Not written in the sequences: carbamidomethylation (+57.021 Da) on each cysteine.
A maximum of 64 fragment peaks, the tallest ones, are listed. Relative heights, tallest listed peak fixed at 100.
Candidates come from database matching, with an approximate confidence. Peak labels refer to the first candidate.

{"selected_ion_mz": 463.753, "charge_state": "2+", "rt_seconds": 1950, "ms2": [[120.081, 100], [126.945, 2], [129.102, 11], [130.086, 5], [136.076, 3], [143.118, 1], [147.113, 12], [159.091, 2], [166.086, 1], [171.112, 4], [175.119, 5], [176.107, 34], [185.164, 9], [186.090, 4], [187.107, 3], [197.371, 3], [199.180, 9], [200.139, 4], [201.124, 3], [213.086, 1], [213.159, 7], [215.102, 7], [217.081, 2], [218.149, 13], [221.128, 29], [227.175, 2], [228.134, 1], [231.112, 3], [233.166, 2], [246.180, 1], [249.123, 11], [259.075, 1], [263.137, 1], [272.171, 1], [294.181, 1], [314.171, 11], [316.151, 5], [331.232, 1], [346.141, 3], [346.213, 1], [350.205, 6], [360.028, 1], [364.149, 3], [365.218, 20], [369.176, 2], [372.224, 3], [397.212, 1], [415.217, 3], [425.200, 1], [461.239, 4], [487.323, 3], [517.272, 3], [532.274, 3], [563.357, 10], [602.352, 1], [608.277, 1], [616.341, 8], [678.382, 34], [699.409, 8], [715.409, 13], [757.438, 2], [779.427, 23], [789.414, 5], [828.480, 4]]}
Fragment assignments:
y(1): 147.11
y(2): 218.15
y(3): 365.22
y(5): 563.36
y(6): 678.38
y(7): 779.43
b(2): 249.12
b(3): 364.15
y(1)-H2O: 129.10
y(1)-NH3: 130.09
y(2)-H2O: 200.14
y(2)-NH3: 201.12
b(2)-H2O: 231.11
b(3)-H2O: 346.14
a(2): 221.13
DV-CO internal: 187.11
DV internal: 215.10
TD internal: 217.08
DVV internal: 314.17
TDV internal: 316.15
VVF internal: 346.21
TDVV internal: 415.22
DVVF internal: 461.24
imm(F): 120.08
Ranking:
1. FTDVVFAK, secure
Chemical formula: C45H67N9O12
Calculated mass: 925.4909 Da
Intensity explained: 66%
Backbone bonds with an ion: 6 of 7
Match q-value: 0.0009
Precursor neutral mass: 925.491 Da
Stretches of unproven order: none

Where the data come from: The peptides come from proteins digested with trypsin. Acquired with HCD fragmentation.